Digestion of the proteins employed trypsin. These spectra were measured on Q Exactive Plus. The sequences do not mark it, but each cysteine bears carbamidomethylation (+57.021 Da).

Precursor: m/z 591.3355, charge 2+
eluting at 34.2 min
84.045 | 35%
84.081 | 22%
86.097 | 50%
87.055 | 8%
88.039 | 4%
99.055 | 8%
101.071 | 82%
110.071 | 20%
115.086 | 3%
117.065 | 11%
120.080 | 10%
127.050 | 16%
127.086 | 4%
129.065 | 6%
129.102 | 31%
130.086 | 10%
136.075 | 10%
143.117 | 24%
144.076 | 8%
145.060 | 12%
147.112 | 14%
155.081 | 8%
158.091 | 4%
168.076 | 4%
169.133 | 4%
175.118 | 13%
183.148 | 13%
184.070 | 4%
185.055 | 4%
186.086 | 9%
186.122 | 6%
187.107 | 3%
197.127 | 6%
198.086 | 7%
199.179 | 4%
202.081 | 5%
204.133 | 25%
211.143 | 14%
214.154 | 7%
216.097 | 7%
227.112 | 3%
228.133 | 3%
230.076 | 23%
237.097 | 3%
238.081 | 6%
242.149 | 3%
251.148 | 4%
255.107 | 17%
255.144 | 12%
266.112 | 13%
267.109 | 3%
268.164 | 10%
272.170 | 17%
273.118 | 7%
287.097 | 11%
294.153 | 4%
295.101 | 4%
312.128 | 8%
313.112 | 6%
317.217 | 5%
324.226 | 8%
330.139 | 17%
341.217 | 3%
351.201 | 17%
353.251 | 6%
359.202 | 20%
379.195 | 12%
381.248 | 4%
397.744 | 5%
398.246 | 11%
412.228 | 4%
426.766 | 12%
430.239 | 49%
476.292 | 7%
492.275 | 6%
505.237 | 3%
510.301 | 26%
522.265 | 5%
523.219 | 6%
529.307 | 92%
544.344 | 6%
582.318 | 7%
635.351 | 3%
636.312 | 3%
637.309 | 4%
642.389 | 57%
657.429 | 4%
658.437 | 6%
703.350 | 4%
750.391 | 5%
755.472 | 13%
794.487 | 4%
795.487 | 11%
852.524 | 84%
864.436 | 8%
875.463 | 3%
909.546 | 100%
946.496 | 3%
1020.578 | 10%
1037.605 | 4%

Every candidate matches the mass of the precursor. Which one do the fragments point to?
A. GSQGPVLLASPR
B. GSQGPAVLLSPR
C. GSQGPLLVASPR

The answer is C, GSQGPLLVASPR. Count the b and y ions that match: 12 for A, 11 for B and 14 for C.

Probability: 0.99
Fragment annotation: y1 +R 175.118, y2 +P 272.170, y3 +S 359.202, y4 +A 430.239, y5 +V 529.307, y6 +L 642.389, y7 +L 755.472, y8 +P 852.524, y8 2+ 426.766, y9 +G 909.546, y10 +Q 1037.605, b2 +GS 145.060, b3 +Q 273.118, b4 +G 330.139, y1-NH3 158.091, y2-NH3 255.144, y4-H2O 412.228, y10-NH3 1020.578, y10-H2O 2+ 510.301, b2-H2O 127.050, b3-H2O 255.107, b4-H2O 312.128, b4-NH3 313.112, b6-H2O 522.265, b7-H2O 635.351, a2 117.065, internal GP-CO 127.086, internal GP 155.081, internal PL-CO 183.148, internal QG 186.086, internal SQ-H2O 198.086, internal PL 211.143, internal SQ 216.097, internal GPL 268.164, internal PLL 324.226, internal GPLL 381.248, immonium Q-NH3 84.045, immonium L/I 86.097, immonium Q 101.071
Looks chimeric with: NDGVHILNIGK/2 at m/z 590.33, with y1 147.112, y2 204.133, b2 230.076, b3 287.097, y3 317.217, y5 544.344, y6 657.429, y7 794.487